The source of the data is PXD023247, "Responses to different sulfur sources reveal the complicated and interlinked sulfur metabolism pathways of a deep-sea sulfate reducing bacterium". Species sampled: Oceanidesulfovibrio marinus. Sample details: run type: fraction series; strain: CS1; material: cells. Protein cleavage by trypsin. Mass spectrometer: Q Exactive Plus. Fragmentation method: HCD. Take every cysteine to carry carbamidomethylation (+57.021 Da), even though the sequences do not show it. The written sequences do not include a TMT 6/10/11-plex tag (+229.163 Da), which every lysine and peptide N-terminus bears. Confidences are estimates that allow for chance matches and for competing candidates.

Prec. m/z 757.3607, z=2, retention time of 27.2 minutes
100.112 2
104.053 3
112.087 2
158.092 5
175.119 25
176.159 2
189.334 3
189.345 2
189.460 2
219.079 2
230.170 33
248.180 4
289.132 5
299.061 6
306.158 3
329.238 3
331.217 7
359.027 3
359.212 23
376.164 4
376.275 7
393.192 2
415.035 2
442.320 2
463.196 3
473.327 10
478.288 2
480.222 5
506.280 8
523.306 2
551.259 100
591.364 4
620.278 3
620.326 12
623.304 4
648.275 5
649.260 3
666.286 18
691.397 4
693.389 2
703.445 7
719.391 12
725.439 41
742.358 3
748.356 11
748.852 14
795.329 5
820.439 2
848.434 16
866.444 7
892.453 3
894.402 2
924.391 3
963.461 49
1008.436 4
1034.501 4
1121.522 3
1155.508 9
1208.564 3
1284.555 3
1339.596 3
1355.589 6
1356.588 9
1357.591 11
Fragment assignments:
175.119	y1
306.158	y2
393.192	y3
480.222	y4
551.259	y5
666.286	y6
795.329	y7
894.402	y8
1008.436	y9
1155.508	y10
359.212	b1
506.280	b2
620.326	b3
719.391	b4
848.434	b5
963.461	b6
1034.501	b7
1121.522	b8
1208.564	b9
1339.596	b10
158.092	y1-NH3
289.132	y2-NH3
376.164	y3-NH3
463.196	y4-NH3
648.275	y6-H2O
649.260	y6-NH3
331.217	a1
478.288	a2
691.397	a4
820.439	a5
748.356	precursor-H2O 2+
748.852	precursor-NH3 2+
219.079	internal SM
104.053	M immonium
112.087	R-NH3 immonium
230.170	tag ion
Candidate: EFNVEN[Deamidated]ASSMR
Confidence: 0.99
Elemental formula: C60[13C]4H101N16[15N]O23S
Precursor error: -0.9 ppm
Explained intensity: 72%
Bonds covered: 10 of 10
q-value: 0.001
Protein's organism: Oceanidesulfovibrio marinus
Observed mass: 1512.707 Da
Residues whose order the peaks leave open: none